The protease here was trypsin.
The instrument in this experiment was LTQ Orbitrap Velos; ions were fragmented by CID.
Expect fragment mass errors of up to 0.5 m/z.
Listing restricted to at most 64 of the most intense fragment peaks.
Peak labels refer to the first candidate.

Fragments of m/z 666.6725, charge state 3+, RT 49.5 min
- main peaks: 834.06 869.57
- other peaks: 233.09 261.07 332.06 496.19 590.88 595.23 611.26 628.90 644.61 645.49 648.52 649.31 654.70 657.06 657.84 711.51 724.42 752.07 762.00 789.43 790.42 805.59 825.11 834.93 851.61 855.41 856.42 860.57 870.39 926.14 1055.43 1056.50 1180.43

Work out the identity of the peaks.
y4 496.19, y5 611.26, y10 1180.43, y10^2+ 590.88, y11^2+ 654.70, y12^2+ 711.51, y13^2+ 762.00, y14^2+ 805.59, y15^2+ 834.06, y16^2+ 869.57, y17^2+ 926.14, b2 261.07, y16-18^2+ 860.57, a2 233.09

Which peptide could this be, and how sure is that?
1) FLAGSTLKPEETIDYEGK, probability 99%

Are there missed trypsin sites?
Missed cleavages: none.

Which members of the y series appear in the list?
y4, y5, y10, y11, y12, y13, y14, y15, y16 and y17.

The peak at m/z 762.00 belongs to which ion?
m/z 762.00 corresponds to y13^2+, i.e. the last 13 residues (TLKPEETIDYEGK), charge 2+.

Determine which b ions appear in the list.
b2.